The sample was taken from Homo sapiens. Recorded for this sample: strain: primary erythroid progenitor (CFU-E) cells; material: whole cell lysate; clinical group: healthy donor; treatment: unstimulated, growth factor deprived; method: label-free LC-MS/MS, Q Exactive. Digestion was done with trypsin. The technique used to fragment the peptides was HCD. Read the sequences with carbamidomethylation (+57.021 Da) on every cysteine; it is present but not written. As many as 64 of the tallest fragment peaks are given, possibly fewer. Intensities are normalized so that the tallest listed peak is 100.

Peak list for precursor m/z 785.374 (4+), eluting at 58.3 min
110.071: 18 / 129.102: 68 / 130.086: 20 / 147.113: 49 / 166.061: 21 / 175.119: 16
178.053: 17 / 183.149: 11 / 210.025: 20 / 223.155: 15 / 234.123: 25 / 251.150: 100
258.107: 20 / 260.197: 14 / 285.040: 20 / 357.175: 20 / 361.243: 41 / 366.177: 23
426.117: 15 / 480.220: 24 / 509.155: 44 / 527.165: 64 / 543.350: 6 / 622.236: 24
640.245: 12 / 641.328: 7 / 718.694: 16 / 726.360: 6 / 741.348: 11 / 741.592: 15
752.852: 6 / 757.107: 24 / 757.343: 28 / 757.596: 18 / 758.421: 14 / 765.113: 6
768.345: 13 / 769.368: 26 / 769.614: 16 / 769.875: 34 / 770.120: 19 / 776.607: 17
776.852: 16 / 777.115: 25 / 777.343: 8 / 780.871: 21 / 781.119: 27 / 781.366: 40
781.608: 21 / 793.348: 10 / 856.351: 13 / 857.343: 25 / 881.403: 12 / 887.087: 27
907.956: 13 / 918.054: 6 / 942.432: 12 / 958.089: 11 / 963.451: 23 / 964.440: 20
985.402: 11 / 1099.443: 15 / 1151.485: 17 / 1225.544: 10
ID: LHDNPLTDENKEHEADTANM(ox)SDKELKK
Probability: 60%
Observed mass: 3137.467 Da
Ion assignments: [(110.071, "imm(H)"), (129.102, "y1-H2O"), (130.086, "y1-NH3"), (147.113, "y1"), (223.155, "a2"), (251.150, "b2"), (366.177, "b3"), (480.220, "b4"), (769.368, "precursor-CH4SO 4+"), (769.614, "precursor-CH4SO 4+ M+1"), (780.871, "precursor-H2O 4+"), (781.119, "precursor-NH3 4+"), (781.366, "precursor-NH3 4+ M+1"), (887.087, "y23 3+"), (963.451, "y25 3+")]